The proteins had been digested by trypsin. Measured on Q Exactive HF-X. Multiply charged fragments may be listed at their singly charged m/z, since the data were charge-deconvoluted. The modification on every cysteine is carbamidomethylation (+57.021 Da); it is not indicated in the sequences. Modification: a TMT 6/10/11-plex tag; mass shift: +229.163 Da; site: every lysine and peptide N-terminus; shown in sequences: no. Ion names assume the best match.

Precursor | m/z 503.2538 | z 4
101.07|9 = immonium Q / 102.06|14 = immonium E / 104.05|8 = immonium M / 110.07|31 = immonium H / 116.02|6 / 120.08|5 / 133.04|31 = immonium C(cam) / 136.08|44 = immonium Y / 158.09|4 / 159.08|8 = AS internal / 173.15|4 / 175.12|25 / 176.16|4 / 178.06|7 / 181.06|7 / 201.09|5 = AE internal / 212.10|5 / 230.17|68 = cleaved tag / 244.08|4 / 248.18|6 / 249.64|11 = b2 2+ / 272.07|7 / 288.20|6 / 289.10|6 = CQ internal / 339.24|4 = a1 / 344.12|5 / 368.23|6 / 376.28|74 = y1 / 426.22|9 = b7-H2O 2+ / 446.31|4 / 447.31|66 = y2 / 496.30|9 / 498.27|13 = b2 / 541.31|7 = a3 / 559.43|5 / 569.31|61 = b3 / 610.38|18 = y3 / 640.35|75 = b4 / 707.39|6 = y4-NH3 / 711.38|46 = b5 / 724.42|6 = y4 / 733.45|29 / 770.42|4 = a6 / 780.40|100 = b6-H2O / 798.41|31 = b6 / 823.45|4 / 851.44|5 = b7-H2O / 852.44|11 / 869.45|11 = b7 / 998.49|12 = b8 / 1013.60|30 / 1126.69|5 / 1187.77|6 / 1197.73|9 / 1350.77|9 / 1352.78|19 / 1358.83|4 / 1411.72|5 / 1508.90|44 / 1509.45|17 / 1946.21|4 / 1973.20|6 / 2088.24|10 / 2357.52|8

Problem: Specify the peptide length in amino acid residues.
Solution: 14 amino acid residues.

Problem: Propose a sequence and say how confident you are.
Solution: HMAAASAECQNYAK
Confidence: 0.99

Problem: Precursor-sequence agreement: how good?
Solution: The theoretical value, m/z 503.2539, yields a relative error of -0.2 ppm.

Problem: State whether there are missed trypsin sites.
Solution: None.